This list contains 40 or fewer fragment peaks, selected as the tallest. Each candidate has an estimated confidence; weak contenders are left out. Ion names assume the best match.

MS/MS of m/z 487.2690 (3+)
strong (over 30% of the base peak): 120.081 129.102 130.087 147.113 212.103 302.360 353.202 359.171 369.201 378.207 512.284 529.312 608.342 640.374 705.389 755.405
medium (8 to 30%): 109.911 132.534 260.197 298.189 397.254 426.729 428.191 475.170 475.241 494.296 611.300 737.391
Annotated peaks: 147.113: y1+ +K; 260.197: y2+ +I; 494.296: y4+ +FS; 608.342: y5+ +N; 705.389: y6+ +P; 353.202: y6++; 298.189: b2+ +(fo)-IR; 397.254: b3+ +V; 512.284: b4+ +D; 640.374: b5+ +K; 755.405: b6+ +D; 378.207: b6++; 426.729: b7++ +P; 129.102: y1-H2O+; 130.087: y1-NH3+; 737.391: b6-H2O+; 369.201: b6-H2O++; 475.241: b8-NH3++; 212.103: internal PN; 359.171: internal PNF; 120.081: immonium F
Leading candidate: (fo)-IRVDKDPNFSIK, probability 0.90
Calculated monoisotopic mass: 1458.7831 Da
Intensity explained: 86%
Bonds covered: 9 of 11
Organism: Saccharomyces cerevisiae

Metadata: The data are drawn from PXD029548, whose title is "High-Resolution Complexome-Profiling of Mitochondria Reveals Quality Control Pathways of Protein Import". The sample was obtained from Saccharomyces cerevisiae. Experimental condition: material: isolated mitochondria; extract: digitonin-solubilised protein complexes, blue native gel slice; fraction: gel slice 113. Digested with trypsin. The instrument used was Orbitrap Exploris 480.